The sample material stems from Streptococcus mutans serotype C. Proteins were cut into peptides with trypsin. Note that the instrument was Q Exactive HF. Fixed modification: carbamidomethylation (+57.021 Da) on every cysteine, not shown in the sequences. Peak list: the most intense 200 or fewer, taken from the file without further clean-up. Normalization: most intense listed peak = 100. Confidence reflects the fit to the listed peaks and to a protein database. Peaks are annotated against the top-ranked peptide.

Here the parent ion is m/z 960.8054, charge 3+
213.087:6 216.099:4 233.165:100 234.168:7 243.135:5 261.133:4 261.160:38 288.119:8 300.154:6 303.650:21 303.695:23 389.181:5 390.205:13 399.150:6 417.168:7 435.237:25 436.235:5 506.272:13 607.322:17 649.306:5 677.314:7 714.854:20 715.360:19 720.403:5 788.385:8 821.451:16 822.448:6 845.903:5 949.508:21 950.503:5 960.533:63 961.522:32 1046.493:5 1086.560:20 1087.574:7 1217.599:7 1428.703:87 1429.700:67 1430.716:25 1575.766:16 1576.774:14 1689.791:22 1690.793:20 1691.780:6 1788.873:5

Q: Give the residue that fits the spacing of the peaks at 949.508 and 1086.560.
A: The gap amounts to 137.052; the matching residue is histidine (H) at residue mass 137.059.

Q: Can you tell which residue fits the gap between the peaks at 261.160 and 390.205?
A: Taking the difference yields 129.045, in agreement with glutamate (E), residue mass 129.043.

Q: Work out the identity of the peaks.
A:
- 216.099: internal TN
- 233.165: a2
- 234.168: a2 13C
- 243.135: internal IE
- 261.160: b2
- 288.119: internal ETG
- 300.154: internal GEI
- 390.205: b3
- 435.237: y3
- 506.272: y4
- 607.322: y5
- 677.314: b6
- 714.854: y12(2+)
- 715.360: y12(2+) 13C
- 720.403: y6
- 788.385: y13(2+)
- 821.451: y7
- 822.448: y7 13C
- 949.508: y8
- 1086.560: y9
- 1217.599: y10
- 1428.703: y12
- 1429.700: y12 13C
- 1575.766: y13
- 1576.774: y13 13C
- 1689.791: y14
- 1690.793: y14 13C
- 1788.873: y15

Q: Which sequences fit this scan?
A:
1. FIETGEITNSVNFPNMHQTLTAPYR | 99%